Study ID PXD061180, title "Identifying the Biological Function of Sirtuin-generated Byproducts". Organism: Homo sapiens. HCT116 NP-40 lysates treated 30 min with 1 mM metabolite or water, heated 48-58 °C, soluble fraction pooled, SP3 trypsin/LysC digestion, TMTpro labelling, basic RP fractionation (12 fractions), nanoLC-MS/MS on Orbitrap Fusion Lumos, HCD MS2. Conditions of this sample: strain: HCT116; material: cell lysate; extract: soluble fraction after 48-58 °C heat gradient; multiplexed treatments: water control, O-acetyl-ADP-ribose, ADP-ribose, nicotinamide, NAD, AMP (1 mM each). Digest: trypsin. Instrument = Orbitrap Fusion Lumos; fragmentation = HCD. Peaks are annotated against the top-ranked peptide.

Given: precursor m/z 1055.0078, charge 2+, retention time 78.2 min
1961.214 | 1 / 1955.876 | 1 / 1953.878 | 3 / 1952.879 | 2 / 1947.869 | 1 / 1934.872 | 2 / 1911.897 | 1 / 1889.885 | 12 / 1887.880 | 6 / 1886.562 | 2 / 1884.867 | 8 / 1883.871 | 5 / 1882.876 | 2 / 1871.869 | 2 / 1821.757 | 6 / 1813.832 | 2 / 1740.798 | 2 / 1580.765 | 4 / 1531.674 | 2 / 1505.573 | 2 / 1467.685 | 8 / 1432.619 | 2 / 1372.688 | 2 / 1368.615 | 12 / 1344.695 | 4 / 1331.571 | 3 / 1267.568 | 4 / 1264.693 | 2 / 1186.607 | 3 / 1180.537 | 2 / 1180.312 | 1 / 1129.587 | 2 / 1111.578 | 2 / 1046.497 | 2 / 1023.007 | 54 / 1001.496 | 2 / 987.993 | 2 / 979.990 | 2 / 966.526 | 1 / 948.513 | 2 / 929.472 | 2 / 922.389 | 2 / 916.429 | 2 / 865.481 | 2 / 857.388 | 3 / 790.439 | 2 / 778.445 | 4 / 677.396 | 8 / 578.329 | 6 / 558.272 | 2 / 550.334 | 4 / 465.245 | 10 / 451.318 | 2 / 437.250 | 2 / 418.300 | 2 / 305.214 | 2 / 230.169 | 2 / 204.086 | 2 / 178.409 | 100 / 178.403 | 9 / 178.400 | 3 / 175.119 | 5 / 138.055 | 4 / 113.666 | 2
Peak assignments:
175.119,y1
1331.571,y11
1432.619,y12
1531.674,y13
465.245,b1
578.329,b2
677.396,b3
778.445,b4
865.481,b5
966.526,b6
1129.587,b7
1186.607,b8
1372.688,b9
916.429,y8-CH4SO
1180.537,y10-CH4SO
1267.568,y11-CH4SO
1368.615,y12-CH4SO
1467.685,y13-CH4SO
1580.765,y14-CH4SO
948.513,b6-H2O
1111.578,b7-H2O
437.250,a1
550.334,a2
1344.695,a9
1023.007,precursor-CH4SO 2+
1046.497,precursor-NH3 2+
305.214,tag ion
Possible identities:
1. [TMTpro]-C[Carbamidomethyl]IVTSTYGWTANM[Oxidation]ER, probability 0.99
PTMs: a TMTpro tag on the N-terminus, carbamidomethylation on C1 and oxidation on M13
Formula: C84[13C]7H142N22[15N]2O29S2
Calculated monoisotopic mass: 2107.9992 Da
Precursor mass error: +0.9 ppm
Explained intensity: 43%
Cleavages seen: 10 of 14